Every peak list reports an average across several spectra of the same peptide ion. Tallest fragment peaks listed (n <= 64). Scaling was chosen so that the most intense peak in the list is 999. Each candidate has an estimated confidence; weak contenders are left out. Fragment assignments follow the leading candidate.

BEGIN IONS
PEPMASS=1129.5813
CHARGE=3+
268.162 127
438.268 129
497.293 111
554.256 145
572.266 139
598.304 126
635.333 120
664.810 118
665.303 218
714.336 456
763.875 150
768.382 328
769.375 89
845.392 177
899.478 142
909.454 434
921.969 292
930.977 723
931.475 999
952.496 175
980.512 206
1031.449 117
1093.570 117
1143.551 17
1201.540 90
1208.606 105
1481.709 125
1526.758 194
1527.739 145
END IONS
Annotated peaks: 931.48 is y19^2+i | 930.98 is y19^2 | 909.45 is y8 | 921.97 is y19-H2O^2 | 980.51 is y9 | 1526.76 is b14 | 845.39 is b7 | 554.26 is b5-H2O | 1527.74 is y30-NH3^2 | 572.27 is b5 | 438.27 is int(PGLIG) | 268.16 is int(PGL) | 1093.57 is y10 | 1208.61 is y11 | 1143.55 is b10
Match: N[+0.9840]LSQQC[+57.0215]LNALANVVPGLIGGSADLASSNM[+15.9949]TLLK - uncertain / NLSQQ[+0.9840]C[+57.0215]LNALANVVPGLIGGSADLASSNM[+15.9949]TLLK - outside chance / NLSQ[+0.9840]QC[+57.0215]LNALANVVPGLIGGSADLASSNM[+15.9949]TLLK - outside chance / NLSQQC[+57.0215]LN[+0.9840]ALANVVPGLIGGSADLASSNM[+15.9949]TLLK - outside chance
Positional isomers that this scan does not fully resolve.
Protein match: Transketolase, chloroplastic (Q7SIC9)

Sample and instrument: The specimen is from Zea mays. Fragmentation by CID.